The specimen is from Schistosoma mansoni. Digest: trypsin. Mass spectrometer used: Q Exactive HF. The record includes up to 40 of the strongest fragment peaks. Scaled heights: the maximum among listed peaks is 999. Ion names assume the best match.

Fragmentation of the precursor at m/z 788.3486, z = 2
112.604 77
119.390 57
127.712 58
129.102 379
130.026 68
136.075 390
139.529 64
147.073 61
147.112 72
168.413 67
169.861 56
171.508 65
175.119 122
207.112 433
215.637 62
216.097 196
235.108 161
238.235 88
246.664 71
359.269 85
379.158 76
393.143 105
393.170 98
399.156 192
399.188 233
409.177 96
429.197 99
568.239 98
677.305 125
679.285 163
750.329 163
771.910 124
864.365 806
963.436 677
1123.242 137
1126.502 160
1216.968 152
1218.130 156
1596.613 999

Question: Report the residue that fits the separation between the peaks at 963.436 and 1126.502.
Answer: Delta = 163.066; match: tyrosine (Y) (residue mass 163.063).

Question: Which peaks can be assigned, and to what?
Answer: 864.365 -> y8; 963.436 -> y9; 207.112 -> a2; 136.075 -> Y immonium; 129.102 -> y1-H2O; 216.097 -> int TN; 679.285 -> y6; 750.329 -> y7; 235.108 -> b2; 1126.502 -> y10; 379.158 -> int YTN; 147.112 -> y1

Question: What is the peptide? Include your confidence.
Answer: {"AYTNYVNASNDTDK": 0.99}

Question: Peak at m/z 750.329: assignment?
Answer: At m/z 750.329 the ion is y7, which denotes the last 7 residues (ASNDTDK), charge 1+.

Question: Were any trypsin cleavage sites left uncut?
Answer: Missed cleavages: none.

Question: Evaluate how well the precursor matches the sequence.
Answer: theoretical_mz=788.3497; error=-1.4 ppm.

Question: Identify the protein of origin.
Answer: VPS13C protein, putative (A0A5K4EB16), residues 3130 to 3143 (other genes whose proteins hold it: 2).